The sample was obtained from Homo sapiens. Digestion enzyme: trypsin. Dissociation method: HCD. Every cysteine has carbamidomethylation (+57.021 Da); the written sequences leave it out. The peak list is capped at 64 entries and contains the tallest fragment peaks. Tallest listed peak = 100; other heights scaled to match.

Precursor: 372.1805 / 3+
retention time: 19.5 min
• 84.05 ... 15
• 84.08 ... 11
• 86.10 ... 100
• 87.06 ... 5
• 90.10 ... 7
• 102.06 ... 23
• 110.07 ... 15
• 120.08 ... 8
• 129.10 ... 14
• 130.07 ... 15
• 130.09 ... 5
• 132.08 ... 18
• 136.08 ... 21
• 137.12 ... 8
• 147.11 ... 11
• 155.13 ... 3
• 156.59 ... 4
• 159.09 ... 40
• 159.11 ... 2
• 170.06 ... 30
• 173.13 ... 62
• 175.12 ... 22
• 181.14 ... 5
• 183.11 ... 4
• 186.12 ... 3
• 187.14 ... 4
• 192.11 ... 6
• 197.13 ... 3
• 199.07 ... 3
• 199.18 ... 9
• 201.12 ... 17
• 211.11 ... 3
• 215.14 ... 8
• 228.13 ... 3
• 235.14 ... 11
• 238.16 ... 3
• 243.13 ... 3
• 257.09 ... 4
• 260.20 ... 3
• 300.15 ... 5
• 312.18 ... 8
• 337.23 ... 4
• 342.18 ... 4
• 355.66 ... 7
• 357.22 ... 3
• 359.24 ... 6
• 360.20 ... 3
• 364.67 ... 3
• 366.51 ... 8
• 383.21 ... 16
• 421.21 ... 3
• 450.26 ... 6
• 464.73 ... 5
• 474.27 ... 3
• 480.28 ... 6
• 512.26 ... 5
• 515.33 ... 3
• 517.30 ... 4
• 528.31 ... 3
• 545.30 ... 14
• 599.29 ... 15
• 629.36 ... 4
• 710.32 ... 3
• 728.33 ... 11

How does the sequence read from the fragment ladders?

The neutral mass calculated from the precursor m/z 372.1805 and charge 3+ is 1113.520 Da.

Take water plus a proton (19.018) as the start and read the y series from the C-terminus:
y1 175.12: +156.10 = R
y2 312.18: +137.06 = H
y3 383.21: +71.03 = A
y4 512.26: +129.05 = E
y5 599.29: +87.03 = S
y6 728.33: +129.04 = a gap consistent with E
From the last y ion to the whole peptide (MH+): 386.20 = a gap (residues unknown)

Putting the steps together: <gap 386.20><gap 129.04>SEAHR. This is not a full sequence.

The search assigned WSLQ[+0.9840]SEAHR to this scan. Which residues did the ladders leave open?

WSL weighs 386.195, for the gap of 386.20.
Q[+0.9840] weighs 129.043, for the gap of 129.04.
The peptide's calculated mass is 1113.520 Da.

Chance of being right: 99%
Ion assignments: imm(E-H2O) (84.05), imm(L/I) (86.10), imm(E) (102.06), imm(H) (110.07), y2 2+ (156.59), imm(W) (159.09), internal-SL-CO (173.13), y1 (175.12), internal-SL-H2O (183.11), y3 2+ (192.11), internal-SL (201.12), internal-LQ[+0.9840]-CO (215.14), internal-LQ[+0.9840] (243.13), y5 2+ (300.15), y2 (312.18), y6-H2O 2+ (355.66), y6 2+ (364.67), parent-NH3 3+ (366.51), y3 (383.21), y7 2+ (421.21), y8 2+ (464.73), y4 (512.26), y5 (599.29), y6-H2O (710.32), y6 (728.33)